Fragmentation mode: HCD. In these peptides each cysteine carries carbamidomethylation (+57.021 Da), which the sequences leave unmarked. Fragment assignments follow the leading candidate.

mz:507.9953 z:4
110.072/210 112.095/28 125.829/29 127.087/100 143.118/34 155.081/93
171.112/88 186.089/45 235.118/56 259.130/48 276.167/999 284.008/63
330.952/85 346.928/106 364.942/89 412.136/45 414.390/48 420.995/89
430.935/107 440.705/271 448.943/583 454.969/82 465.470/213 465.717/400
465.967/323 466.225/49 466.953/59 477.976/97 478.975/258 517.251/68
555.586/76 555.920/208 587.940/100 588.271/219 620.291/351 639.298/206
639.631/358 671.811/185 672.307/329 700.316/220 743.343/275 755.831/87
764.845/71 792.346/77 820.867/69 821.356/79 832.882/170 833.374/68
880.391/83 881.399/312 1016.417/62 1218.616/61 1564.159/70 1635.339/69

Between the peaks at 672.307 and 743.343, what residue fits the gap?
The residue mass of alanine (A) is 71.037, which matches the gap of 71.036.

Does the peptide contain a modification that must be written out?
No, none.

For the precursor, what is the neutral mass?
The expression (m/z − 1.00728) × 4 evaluates to 2027.952 Da.

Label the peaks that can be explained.
110.072 [imm H], 127.087 [GP-CO internal], 143.118 [a2], 155.081 [GP internal], 171.112 [b2], 186.089 [QG internal], 235.118 [PH internal], 276.167 [y2], 440.705 [y8++], 465.470 [y17++++], 465.717 [y17++++ iso1], 465.967 [y17++++ iso2], 517.251 [PPHQG internal], 555.586 [y15+++], 587.940 [y16+++], 620.291 [y17+++], 639.298 [y18+++], 639.631 [y18+++ iso1], 671.811 [y12++], 672.307 [y6], 700.316 [y13++], 743.343 [y7], 755.831 [y14-NH3++], 832.882 [y15++], 881.399 [y16++]

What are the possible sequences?
LGPPHQGPPMHHASGHDTR
Reliability: confident, 99%
Not ruled out: none found